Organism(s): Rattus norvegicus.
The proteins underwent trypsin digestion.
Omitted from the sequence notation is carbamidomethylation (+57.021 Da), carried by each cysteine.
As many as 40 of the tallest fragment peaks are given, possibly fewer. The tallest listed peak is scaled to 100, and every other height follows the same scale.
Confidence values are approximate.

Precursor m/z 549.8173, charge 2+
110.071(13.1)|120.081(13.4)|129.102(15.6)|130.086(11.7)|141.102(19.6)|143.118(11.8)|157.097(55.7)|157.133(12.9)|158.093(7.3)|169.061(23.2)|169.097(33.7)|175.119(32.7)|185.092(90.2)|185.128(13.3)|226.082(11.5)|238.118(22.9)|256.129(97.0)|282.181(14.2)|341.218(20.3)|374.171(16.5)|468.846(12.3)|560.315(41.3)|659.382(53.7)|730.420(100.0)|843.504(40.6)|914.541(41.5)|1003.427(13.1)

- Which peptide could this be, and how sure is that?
  SPALAVSLGQR
P(correct): 0.99

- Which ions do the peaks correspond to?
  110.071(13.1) ?|120.081(13.4) ?|129.102(15.6) ?|130.086(11.7) ?|141.102(19.6) internal PA-CO|143.118(11.8) ?|157.097(55.7) a2+|157.133(12.9) internal AL-CO|158.093(7.3) y1-NH3+|169.061(23.2) ?|169.097(33.7) internal PA|175.119(32.7) y1+|185.092(90.2) b2+|185.128(13.3) internal AL|226.082(11.5) ?|238.118(22.9) b3-H2O+|256.129(97.0) b3+|282.181(14.2) internal PAL|341.218(20.3) ?|374.171(16.5) ?|468.846(12.3) ?|560.315(41.3) y5+|659.382(53.7) y6+|730.420(100.0) y7+|843.504(40.6) y8+|914.541(41.5) y9+|1003.427(13.1) ?

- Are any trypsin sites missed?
  Zero missed sites.